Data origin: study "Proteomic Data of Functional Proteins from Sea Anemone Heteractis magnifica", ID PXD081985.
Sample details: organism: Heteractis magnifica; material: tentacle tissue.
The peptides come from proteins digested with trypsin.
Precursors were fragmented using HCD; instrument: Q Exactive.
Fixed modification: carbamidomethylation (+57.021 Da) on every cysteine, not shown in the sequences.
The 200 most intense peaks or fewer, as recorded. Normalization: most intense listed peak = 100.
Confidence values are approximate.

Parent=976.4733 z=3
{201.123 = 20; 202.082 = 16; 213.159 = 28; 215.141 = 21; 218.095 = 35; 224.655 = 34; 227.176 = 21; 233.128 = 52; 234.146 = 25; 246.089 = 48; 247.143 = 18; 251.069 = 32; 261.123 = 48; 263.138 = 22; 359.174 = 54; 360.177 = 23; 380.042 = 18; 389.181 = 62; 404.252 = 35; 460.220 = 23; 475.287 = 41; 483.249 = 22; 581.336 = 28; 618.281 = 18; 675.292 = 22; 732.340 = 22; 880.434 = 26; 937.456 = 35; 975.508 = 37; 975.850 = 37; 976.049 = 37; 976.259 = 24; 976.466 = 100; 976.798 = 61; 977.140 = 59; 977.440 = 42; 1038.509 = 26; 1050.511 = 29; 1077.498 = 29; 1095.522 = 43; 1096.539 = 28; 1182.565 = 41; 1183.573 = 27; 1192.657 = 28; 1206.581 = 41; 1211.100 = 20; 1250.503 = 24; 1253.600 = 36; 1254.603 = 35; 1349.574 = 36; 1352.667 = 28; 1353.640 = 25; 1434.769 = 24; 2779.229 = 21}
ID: NMITGTSQADCAVLIVASGTGEFEAGISK (0.99)
Mods: only the fixed ones | Monoisotopic mass: 2926.4052 Da | Precursor mass error: -2.4 ppm | Intensity explained: 55% | Backbone bonds with an ion: 16 of 28 | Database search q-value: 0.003 | Neutral mass: 2926.398 Da | Residues the ladder does not order: N1-M2, G5-T6, S7-A12, E22-E24, G26-I27, S28-K29
Identified fragments: 201.123 = int(IS); 213.159 = int(VL); 218.095 = a2+; 227.176 = int(LI); 234.146 = y2+; 246.089 = b2+; 359.174 = b3+; 360.177 = b3+ iso1; 404.252 = y4+; 460.220 = b4+; 475.287 = y5+; 618.281 = b6+; 880.434 = y8+; 937.456 = y9+; 976.466 = precursor+++; 976.798 = precursor+++ iso1; 977.140 = precursor+++ iso2; 1038.509 = y10+; 1077.498 = y11-H2O+; 1095.522 = y11+; 1182.565 = y12+; 1183.573 = y12+ iso1; 1250.503 = b12+; 1253.600 = y13+; 1254.603 = y13+ iso1; 1349.574 = b13+; 1352.667 = y14+